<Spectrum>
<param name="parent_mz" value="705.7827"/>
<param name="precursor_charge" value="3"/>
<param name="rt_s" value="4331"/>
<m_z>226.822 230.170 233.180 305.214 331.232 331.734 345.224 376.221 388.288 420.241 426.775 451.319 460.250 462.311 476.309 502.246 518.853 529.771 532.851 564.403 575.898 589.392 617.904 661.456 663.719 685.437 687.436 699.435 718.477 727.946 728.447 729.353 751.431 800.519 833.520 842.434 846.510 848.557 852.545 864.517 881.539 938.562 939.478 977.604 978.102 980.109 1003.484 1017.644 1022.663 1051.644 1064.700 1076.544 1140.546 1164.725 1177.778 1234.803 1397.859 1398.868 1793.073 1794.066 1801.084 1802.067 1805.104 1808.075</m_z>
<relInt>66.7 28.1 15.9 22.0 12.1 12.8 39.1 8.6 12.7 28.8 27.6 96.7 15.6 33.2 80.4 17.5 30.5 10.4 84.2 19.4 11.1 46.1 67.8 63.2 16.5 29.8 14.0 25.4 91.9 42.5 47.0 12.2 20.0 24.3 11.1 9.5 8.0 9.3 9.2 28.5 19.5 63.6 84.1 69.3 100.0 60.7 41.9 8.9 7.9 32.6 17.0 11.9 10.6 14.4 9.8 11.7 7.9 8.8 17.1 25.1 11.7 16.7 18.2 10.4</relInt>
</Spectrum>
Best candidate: (tmtpro)-DK(tmtpro)VILGYGPIK(tmtpro)
Estimated probability: 99%
Modified residues: a TMTpro tag on the N-terminus, a TMTpro tag on K2 and a TMTpro tag on K11
Formula: C81[13C]21H170N16[15N]6O24
Monoisotopic mass: 2114.3285 Da
Error: -1.1 ppm
Intensity explained: 51%
Cleavages seen: 10 of 10
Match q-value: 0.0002
From protein: Uncharacterized protein (Bd2726, Q6MJP4)
Residues: 300-310
Residues the ladder does not order: none
What each peak is: 305.214 [whole tag] | 331.232 [y3++] | 420.241 [b1+] | 426.775 [b2++] | 451.319 [y1+] | 476.309 [b3++] | 532.851 [b4++] | 564.403 [y2+] | 589.392 [b5++] | 617.904 [b6++] | 661.456 [y3+] | 699.435 [b7++] | 718.477 [y4+] | 727.946 [b8++] | 728.447 [b8++ M+1] | 848.557 [y10++] | 852.545 [b2+] | 864.517 [y5-NH3+] | 881.539 [y5+] | 938.562 [y6+] | 1051.644 [y7+] | 1064.700 [b4+] | 1164.725 [y8+] | 1177.778 [b5+] | 1234.803 [b6+] | 1397.859 [b7+] | 1398.868 [b7+ M+1]
Probable co-eluting peptide: (tmtpro)-M(ox)VVTLIHPIAM(ox)DDGLR (3+, m/z 706.38): 345.224 [y3+] | 460.250 [y4+] | 751.431 [b4+] | 977.604 [b6+] | 1003.484 [y9+] | 1140.546 [y10+]

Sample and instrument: The sample derives from Bdellovibrio bacteriovorus HD100. Recorded for this sample: strain: HD100 and K-12 MG1655; material: cell pellet; genotype: wild type; medium: Ca/HEPES buffer. The peptides come from proteins digested with trypsin. For these measurements the instrument was Orbitrap Fusion Lumos.